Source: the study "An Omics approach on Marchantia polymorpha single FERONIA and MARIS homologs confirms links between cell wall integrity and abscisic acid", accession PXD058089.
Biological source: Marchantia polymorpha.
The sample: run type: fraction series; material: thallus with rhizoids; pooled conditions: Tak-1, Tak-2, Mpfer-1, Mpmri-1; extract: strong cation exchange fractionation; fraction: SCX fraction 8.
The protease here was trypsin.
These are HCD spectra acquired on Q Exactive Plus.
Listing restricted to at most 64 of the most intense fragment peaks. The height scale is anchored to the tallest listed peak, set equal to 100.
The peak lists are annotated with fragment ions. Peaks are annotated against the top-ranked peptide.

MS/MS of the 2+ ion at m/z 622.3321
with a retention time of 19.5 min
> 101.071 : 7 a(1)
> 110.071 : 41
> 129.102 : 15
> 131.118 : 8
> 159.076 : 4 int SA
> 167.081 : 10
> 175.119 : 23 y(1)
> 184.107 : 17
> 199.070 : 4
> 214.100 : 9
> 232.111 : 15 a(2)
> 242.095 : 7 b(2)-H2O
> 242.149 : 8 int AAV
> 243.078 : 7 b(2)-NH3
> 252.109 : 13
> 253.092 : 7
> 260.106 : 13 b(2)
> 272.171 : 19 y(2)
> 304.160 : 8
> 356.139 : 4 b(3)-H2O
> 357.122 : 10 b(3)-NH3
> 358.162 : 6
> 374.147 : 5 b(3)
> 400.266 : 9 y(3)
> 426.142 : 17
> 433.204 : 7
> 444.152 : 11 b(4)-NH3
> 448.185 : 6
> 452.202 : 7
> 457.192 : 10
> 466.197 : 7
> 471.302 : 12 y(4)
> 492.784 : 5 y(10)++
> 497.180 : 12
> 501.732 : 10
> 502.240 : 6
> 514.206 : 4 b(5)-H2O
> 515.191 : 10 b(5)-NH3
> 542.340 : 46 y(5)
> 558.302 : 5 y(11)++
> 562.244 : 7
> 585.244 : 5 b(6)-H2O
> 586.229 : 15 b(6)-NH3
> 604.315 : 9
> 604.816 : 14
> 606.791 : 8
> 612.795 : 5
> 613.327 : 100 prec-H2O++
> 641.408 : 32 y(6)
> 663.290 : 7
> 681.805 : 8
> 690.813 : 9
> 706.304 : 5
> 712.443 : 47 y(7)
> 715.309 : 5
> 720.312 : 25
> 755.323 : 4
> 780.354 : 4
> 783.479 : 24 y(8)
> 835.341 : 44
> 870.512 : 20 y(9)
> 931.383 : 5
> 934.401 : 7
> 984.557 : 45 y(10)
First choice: QMNSAAVAAKPR
Confidence: 99%
Alternative assignments: none close
Modified residues: none
Molecular formula: C51H90N18O16S
Theoretical neutral mass: 1242.6503 Da
Precursor error: -0.5 ppm
Explained intensity: 57%
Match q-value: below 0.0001
From protein: Deoxyhypusine synthase (AXG93_461s1010, A0A176VDT4)
Residues whose order the peaks leave open: none
Probable second peptide in the scan: HNYKGDSEVDGTEEER/3 at m/z 622.27, with b(2) 252.109, y(2) 304.160, y(3) 433.204, y(4) 562.244, y(5) 663.290, b(6) 715.309, y(6) 720.312, y(7) 835.341, b(8) 931.383